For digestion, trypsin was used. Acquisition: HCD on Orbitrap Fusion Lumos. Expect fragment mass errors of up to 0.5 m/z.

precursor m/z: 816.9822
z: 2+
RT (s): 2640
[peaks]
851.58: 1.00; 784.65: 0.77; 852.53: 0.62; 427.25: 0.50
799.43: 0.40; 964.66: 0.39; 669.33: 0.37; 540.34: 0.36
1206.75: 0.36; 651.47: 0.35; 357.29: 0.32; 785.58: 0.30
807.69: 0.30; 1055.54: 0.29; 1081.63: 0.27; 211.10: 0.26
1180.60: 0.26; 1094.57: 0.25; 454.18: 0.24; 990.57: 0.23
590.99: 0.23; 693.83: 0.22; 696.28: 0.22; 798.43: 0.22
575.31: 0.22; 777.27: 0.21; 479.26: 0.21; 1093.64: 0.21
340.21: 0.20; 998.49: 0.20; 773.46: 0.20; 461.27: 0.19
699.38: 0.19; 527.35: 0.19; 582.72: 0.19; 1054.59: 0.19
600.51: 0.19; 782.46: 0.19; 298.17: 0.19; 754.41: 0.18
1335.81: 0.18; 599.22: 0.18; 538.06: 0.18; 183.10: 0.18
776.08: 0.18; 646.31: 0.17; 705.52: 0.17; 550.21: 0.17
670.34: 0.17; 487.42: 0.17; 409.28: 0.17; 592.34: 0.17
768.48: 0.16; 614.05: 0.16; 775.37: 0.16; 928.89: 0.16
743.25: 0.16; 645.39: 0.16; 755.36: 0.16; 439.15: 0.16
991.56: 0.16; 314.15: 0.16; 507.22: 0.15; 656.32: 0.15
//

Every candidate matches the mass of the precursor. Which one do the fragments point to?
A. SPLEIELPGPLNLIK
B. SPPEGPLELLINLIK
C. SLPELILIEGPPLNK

A, namely SPLEIELPGPLNLIK.

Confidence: 99%
Explained peaks: b(3) 298.17 | b(4)-H2O 409.28 | b(4) 427.25 | y(4) 487.42 | b(5) 540.34 | y(5) 600.51 | b(6)-H2O 651.47 | b(6) 669.33 | b(6) M+1 670.34 | y(7) 754.41 | y(14)^2 773.46 | b(7) 782.46 | y(8) 851.58 | y(8) M+1 852.53 | y(9) 964.66 | y(10) 1093.64 | y(11) 1206.75 | y(12) 1335.81